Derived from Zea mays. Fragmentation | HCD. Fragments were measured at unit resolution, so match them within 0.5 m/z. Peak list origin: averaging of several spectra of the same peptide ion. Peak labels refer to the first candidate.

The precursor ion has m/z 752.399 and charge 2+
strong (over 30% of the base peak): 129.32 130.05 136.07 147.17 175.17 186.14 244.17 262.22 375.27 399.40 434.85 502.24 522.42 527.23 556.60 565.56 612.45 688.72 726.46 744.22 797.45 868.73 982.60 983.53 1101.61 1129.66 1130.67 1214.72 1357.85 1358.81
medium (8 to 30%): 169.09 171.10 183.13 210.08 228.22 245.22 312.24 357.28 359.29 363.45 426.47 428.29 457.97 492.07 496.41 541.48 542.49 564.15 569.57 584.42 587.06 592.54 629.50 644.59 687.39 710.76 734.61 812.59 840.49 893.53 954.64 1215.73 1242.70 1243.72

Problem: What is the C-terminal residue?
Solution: Lysine, written K.

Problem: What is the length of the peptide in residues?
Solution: 14 residues.

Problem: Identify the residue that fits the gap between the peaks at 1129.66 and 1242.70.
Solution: The gap equals 113.04 and corresponds to leucine or isoleucine (L/I), which has a residue mass of 113.08.

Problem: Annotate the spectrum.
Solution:
a(1) or y(1)-H2O: 129.32
y(1): 147.17
b(2)-H2O: 210.08
b(2): 228.22
y(2): 262.22
y(3)-H2O: 357.28
y(3): 375.27
b(8)^2: 399.40
b(4): 428.29
b(9)^2: 434.85
b(10)^2: 492.07
y(4): 522.42
b(5): 541.48
b(11)^2: 565.56
a(6): 584.42
b(6): 612.45
b(7): 726.46
b(8): 797.45
a(10): 954.64
b(10): 982.60
b(10) iso1: 983.53
b(11): 1129.66
b(11) iso1: 1130.67
b(12): 1242.70
b(12) iso1: 1243.72
b(13): 1357.85
b(13) iso1: 1358.81

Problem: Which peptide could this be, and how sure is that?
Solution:
#1 RAAELANAANFIDK: firm

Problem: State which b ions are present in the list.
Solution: b2, b4, b5, b6, b7, b8, b9, b10, b11, b12 and b13.

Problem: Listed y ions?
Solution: y1, y2, y3 and y4.